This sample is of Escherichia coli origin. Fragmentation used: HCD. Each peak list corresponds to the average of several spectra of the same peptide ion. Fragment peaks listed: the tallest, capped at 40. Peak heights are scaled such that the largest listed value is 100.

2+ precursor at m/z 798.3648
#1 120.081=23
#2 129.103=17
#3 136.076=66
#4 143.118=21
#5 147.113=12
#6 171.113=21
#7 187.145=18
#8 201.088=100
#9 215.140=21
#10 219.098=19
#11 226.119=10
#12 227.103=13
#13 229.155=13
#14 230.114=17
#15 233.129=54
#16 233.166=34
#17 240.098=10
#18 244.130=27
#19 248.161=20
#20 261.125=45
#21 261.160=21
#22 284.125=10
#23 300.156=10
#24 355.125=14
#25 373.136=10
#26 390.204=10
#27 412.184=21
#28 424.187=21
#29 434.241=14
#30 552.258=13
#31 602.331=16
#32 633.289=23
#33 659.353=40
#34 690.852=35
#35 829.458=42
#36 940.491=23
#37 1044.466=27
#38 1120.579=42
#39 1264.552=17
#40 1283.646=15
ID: FIEQDPEGQYGLEA [fairly confident]
Modifications: none; Elemental formula: C71H102N16O26; Bond coverage: 6 of 13; Stretches of unproven order: F1-I2, Q4-D5, P6-Q9, Y10-G11, E13-A14
Peaks accounted for: 120.081 is Imm-F, 136.076 is Imm-Y, 201.088 is y2-18, 219.098 is y2, 233.166 is a2, 261.160 is b2, 284.125 is internal PEG, 300.156 is internal GLE, 355.125 is internal EQD-18, 373.136 is internal EQD, 390.204 is b3, 412.184 is internal PEGQ, 633.289 is b5, 1044.466 is b9, 1264.552 is b11